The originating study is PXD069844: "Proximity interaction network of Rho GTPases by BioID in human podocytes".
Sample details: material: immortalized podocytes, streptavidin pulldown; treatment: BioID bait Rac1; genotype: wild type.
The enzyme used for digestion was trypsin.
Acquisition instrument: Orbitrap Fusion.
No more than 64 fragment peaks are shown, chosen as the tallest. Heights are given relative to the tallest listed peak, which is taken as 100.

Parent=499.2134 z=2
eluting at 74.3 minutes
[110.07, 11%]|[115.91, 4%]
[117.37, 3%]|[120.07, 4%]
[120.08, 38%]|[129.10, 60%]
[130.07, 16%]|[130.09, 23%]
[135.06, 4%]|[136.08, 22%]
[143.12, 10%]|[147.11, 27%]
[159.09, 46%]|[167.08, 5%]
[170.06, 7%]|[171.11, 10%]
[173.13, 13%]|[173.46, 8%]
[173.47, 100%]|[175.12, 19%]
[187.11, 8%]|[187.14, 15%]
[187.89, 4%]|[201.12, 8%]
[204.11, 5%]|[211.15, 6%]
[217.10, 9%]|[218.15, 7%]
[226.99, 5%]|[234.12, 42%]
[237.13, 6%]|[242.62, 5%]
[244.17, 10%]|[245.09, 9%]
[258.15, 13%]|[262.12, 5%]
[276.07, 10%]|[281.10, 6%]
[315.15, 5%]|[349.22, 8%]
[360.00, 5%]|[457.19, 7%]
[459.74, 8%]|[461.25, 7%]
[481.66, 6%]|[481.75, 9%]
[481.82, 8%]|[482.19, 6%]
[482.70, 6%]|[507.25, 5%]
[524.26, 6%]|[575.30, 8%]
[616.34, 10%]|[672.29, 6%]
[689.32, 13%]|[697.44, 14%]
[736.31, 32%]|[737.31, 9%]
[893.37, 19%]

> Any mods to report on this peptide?
Yes. The peptide carries the following: carboxymethylation on C3.

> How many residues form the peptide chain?
7 residues.

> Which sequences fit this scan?
NFC[Carboxymethyl]NWQK
Conf.: 90%

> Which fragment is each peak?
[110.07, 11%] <?>|[115.91, 4%] <?>
[117.37, 3%] <?>|[120.07, 4%] <?>
[120.08, 38%] <imm(F)>|[129.10, 60%] <y1-H2O+>
[130.07, 16%] <?>|[130.09, 23%] <y1-NH3+>
[135.06, 4%] <?>|[136.08, 22%] <?>
[143.12, 10%] <?>|[147.11, 27%] <y1+>
[159.09, 46%] <imm(W)>|[167.08, 5%] <?>
[170.06, 7%] <?>|[171.11, 10%] <?>
[173.13, 13%] <?>|[173.46, 8%] <?>
[173.47, 100%] <?>|[175.12, 19%] <?>
[187.11, 8%] <?>|[187.14, 15%] <?>
[187.89, 4%] <?>|[201.12, 8%] <?>
[204.11, 5%] <?>|[211.15, 6%] <?>
[217.10, 9%] <?>|[218.15, 7%] <?>
[226.99, 5%] <?>|[234.12, 42%] <a2+>
[237.13, 6%] <?>|[242.62, 5%] <?>
[244.17, 10%] <?>|[245.09, 9%] <b2-NH3+>
[258.15, 13%] <y2-NH3+>|[262.12, 5%] <b2+>
[276.07, 10%] <?>|[281.10, 6%] <?>
[315.15, 5%] <?>|[349.22, 8%] <?>
[360.00, 5%] <?>|[457.19, 7%] <?>
[459.74, 8%] <?>|[461.25, 7%] <y3+>
[481.66, 6%] <?>|[481.75, 9%] <?>
[481.82, 8%] <?>|[482.19, 6%] <?>
[482.70, 6%] <?>|[507.25, 5%] <?>
[524.26, 6%] <?>|[575.30, 8%] <y4+>
[616.34, 10%] <?>|[672.29, 6%] <?>
[689.32, 13%] <?>|[697.44, 14%] <?>
[736.31, 32%] <y5+>|[737.31, 9%] <?>
[893.37, 19%] <?>

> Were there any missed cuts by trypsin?
Missed sites: 0.

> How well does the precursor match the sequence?
-0.1 ppm, based on a calculated m/z of 499.2135.

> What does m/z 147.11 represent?
The peak at m/z 147.11 belongs to y1+, i.e. the last residue (K), charge 1+.